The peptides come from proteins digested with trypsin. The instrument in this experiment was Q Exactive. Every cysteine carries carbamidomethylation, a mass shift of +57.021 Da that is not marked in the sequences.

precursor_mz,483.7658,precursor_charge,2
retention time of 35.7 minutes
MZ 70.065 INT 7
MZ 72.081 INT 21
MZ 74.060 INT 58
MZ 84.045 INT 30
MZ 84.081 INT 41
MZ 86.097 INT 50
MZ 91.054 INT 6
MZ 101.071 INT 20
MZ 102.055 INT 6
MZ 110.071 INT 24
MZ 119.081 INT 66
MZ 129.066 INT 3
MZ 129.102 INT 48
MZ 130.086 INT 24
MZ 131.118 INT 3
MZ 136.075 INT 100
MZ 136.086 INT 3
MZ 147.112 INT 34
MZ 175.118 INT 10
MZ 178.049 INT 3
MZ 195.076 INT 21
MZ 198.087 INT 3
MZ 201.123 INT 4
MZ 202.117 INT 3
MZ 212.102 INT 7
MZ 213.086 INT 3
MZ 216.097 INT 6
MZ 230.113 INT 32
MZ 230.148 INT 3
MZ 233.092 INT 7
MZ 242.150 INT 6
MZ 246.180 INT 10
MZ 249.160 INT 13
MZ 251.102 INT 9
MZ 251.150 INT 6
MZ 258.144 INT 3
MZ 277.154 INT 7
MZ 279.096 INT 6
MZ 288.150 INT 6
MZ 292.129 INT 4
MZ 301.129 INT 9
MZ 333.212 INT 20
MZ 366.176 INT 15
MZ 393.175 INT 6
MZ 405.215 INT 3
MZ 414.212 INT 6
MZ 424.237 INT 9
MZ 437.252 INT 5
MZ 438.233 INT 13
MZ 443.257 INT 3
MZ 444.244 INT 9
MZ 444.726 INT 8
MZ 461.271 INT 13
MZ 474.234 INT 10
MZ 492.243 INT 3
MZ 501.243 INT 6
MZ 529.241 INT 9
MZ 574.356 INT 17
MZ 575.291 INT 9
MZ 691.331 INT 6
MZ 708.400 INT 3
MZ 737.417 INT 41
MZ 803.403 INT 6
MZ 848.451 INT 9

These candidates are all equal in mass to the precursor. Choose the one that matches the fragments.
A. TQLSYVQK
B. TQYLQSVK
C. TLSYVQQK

Answer: B, TQYLQSVK. Matched ions (b and y): 3 for A, 8 for B and 1 for C.

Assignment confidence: almost certain, 99%
Explained peaks: immonium Y at 136.075 | a1 at 74.060 | immonium L/I at 86.097 | y1-H2O at 129.102 | y6 at 737.417 | immonium K-NH3 at 84.081 | y1 at 147.112 | b2 at 230.113 | immonium Q-NH3 at 84.045 | y1-NH3 at 130.086 | immonium V at 72.081 | y3 at 333.212 | immonium Q at 101.071 | y5 at 574.356 | internal YL-CO at 249.160 | y4 at 461.271 | y2 at 246.180 | y4-NH3 at 444.244 | y7-NH3 at 848.451 | y7-H2O 2+ at 424.237 | internal YL at 277.154 | b2-H2O at 212.102 | b3 at 393.175 | internal LQ at 242.150 | internal QS at 216.097 | internal QY at 292.129 | y4-H2O at 443.257 | b2-NH3 at 213.086 | internal QYL at 405.215 | internal QS-H2O at 198.087 | a2 at 202.117 | internal YLQS at 492.243